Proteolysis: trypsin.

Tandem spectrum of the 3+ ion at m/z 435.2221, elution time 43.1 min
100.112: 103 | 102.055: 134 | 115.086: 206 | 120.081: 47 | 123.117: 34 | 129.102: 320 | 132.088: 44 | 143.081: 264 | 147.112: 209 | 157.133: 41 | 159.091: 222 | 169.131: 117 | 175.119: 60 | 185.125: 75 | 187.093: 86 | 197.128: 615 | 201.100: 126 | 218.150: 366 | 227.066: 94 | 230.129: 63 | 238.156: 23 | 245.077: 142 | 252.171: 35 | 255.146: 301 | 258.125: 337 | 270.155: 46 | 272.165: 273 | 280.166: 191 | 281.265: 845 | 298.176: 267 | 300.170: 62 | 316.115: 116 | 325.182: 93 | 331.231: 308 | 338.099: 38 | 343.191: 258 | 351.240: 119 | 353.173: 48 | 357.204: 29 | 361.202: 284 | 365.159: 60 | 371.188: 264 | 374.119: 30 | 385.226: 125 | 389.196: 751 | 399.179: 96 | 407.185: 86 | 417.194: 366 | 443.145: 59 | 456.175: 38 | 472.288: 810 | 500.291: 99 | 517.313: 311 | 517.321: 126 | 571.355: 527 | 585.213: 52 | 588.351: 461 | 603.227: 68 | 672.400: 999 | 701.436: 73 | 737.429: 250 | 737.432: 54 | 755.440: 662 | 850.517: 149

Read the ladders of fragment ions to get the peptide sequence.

The neutral mass of the precursor (m/z 435.2221, 3+) is 1302.644 Da.

y series, read from the C-terminus, beginning at water plus a proton (19.018):
y1 147.112: +128.094 = K
y2 218.150: +71.038 = A
y3 331.231: +113.081 = L/I
y4 517.313: +186.082 = W
y5 588.351: +71.038 = A
y6 701.436: +113.085 = L/I
Gap from the last y ion to MH+: 602.22 = a gap, left open

The b-ion series, read from the N-terminus, with a start of 1.007 (one proton):
b2 143.081: +142.074 = a gap consistent with A + A
b ion 603.227: +460.146 = a gap, left open

These steps get as far as [142.074][460.146]LAWLAK, leaving the gaps open. Each L may be isoleucine.

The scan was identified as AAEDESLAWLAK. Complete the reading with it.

142.074: AA, 142.074 by calculation
460.146: EDES, 460.144 by calculation
Calculated mass 1302.646 Da; observed 1302.644 Da.

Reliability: 0.99
Peak assignments: 102.055 E immonium | 115.086 a2 | 129.102 y1-H2O | 143.081 b2 | 147.112 y1 | 159.091 W immonium | 218.150 y2 | 331.231 y3 | 500.291 y4-NH3 | 517.313 y4 | 585.213 b6-H2O | 588.351 y5 | 603.227 b6 | 701.436 y6